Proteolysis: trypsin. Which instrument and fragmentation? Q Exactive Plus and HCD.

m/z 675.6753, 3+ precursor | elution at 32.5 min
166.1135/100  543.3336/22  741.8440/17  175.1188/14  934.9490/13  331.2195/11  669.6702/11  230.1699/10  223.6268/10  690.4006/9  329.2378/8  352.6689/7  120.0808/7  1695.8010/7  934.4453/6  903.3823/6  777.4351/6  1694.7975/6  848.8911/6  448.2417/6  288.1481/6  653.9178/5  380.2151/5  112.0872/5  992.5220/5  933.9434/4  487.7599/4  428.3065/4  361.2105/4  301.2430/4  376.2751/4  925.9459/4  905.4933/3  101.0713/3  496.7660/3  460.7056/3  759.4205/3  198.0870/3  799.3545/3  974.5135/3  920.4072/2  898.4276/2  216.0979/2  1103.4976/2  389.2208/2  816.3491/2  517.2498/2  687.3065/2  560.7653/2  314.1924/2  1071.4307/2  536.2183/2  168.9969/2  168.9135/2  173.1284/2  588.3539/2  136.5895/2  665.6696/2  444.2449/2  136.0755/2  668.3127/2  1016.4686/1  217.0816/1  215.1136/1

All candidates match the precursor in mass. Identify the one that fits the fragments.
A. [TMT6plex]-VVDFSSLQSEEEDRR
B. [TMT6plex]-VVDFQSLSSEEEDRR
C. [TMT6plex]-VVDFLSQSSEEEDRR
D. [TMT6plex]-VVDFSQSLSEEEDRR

Answer: D
Matched b and y ions per candidate: 19 for A, 20 for B, 18 for C and 23 for D.

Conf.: 99%
What each peak is:
* 101.07 = immonium Q
* 112.09 = immonium R-NH3
* 120.08 = immonium F
* 166.11 = y2++
* 175.12 = y1
* 198.09 = internal SQ-H2O
* 215.11 = y3-NH3++
* 216.10 = internal SQ
* 217.08 = internal SE
* 223.63 = y3++
* 230.17 = whole tag
* 288.15 = y4++
* 301.24 = a1
* 314.19 = y2-NH3
* 329.24 = b1
* 331.22 = y2
* 352.67 = y5++
* 428.31 = b2
* 460.71 = y7++
* 517.25 = y8++
* 543.33 = b3
* 560.77 = y9++
* 668.31 = y11++
* 669.67 = p-H2O+++
* 687.31 = y5-NH3
* 690.40 = b4
* 741.84 = y12++
* 759.42 = b5-H2O
* 777.44 = b5
* 799.35 = y13++
* 816.35 = y6-NH3
* 848.89 = y14++
* 903.38 = y7-NH3
* 905.49 = b6
* 920.41 = y7
* 925.95 = b14++
* 974.51 = b7-H2O
* 992.52 = b7
* 1016.47 = y8-NH3
* 1103.50 = y9-NH3
* 1694.80 = b13
* 1695.80 = b13 M+1